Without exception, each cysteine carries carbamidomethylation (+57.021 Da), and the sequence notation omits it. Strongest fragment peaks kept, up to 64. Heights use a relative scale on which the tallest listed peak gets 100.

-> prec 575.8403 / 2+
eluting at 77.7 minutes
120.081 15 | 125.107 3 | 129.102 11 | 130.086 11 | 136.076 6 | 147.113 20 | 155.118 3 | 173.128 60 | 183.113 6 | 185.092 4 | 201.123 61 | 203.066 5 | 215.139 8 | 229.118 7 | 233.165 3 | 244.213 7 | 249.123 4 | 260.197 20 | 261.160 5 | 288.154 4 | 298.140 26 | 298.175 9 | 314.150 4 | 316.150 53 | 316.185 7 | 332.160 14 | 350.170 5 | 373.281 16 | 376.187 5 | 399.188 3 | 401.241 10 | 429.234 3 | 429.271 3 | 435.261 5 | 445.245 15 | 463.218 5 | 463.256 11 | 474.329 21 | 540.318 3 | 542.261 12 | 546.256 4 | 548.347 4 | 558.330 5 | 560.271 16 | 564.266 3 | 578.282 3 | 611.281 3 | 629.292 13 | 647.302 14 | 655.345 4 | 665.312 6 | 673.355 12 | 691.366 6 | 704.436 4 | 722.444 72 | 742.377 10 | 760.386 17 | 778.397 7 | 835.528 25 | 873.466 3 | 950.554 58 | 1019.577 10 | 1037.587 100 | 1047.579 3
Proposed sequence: ISDIFTTLIK - 99%
Modifications: none
Theoretical neutral mass: 1149.6645 Da
Precursor error: +1.3 ppm
Matched intensity: 81%
Observed mass: 1149.666 Da
Residues whose order the peaks leave open: F5-T6
Explained peaks:
ion	m/z
y1	147.11
y2	260.20
y3	373.28
y4	474.33
y6	722.44
y7	835.53
y8	950.55
y9	1037.59
b2	201.12
b3	316.15
b4	429.23
b7	778.40
y1-H2O	129.10
y1-NH3	130.09
y6-H2O	704.44
y9-H2O	1019.58
b2-H2O	183.11
b3-H2O	298.14
b7-H2O	760.39
b8-H2O	873.47
a2	173.13
a3	288.15
a4	401.24
internal-SD	203.07
internal-TL	215.14
internal-DI	229.12
internal-IF-CO	233.17
internal-FT	249.12
internal-IF	261.16
internal-TTL-H2O	298.18
internal-TTL	316.19
internal-FTT-H2O	332.16
internal-FTT	350.17
internal-DIF	376.19
internal-TTLI	429.27
internal-SDIF	463.22
internal-IFTT	463.26
Imm-F	120.08

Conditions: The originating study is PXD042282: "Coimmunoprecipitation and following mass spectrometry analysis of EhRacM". The material is from Entamoeba histolytica HM-1:IMSS. The sample: strain: HM-1:IMSS; material: trophozoites; genotype: empty vector (pEhEx-HA mock); treatment: DSP crosslinking; medium: BIS medium; extract: anti-HA co-immunoprecipitation eluate. The proteins had been digested by trypsin. Tandem mass spectra were obtained on Orbitrap Fusion Lumos.